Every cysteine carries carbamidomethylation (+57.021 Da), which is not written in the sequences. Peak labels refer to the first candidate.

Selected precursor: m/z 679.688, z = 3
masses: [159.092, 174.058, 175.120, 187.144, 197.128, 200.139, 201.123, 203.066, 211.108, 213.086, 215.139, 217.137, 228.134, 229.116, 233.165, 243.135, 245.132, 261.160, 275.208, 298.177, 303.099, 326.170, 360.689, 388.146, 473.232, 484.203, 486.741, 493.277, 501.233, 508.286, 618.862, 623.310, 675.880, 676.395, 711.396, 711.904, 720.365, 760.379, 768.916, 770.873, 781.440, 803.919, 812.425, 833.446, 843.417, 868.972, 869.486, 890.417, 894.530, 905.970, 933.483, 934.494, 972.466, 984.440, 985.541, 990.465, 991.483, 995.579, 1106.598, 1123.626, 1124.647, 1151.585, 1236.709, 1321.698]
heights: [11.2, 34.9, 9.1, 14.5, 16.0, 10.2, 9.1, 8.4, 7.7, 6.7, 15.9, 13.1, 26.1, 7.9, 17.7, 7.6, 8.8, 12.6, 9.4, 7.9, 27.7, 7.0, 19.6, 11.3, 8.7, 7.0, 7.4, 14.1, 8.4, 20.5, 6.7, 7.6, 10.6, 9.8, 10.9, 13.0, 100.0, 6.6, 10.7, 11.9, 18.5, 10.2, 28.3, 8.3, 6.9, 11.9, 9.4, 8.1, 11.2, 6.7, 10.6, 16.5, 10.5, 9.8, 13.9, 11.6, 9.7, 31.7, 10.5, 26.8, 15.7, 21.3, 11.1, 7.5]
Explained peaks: y1 +R 175.12, y4 +LYG 508.29, y5 +D 623.31, y6 +P 720.37, y6++ 360.69, y7 +I 833.45, y8 +T 934.49, b2 +FL 261.16, b6 760.38, b8 +ET 990.47, b4-NH3 501.23, b8-H2O 972.47, a2 233.17, IPD internal 326.17
Proposed peptide: FLEQELETITIPDLYGR (confidence 99%)
Mods: none
Elemental formula: C93H145N21O30
Theoretical neutral mass: 2036.0466 Da
Matched intensity: 28%
Bonds covered: 9 of 16
Protein match: Phospholipid transfer protein (Pltp, G3H8V4)
Protein positions: 41-57
Neutral mass: 2036.042 Da
Order not shown by the fragments: F1-L2, E3-L6, E7-T8, L14-G16

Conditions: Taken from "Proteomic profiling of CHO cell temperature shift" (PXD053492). In terms of species, the sample is from Cricetulus griseus. Experimental condition: strain: CHO-K1 (monoclonal antibody producing); material: cells; medium: SFM-II; treatment: temperature shift to 31 °C. The sample was digested using trypsin. Instrument used: Orbitrap Eclipse. Fragmentation used: HCD.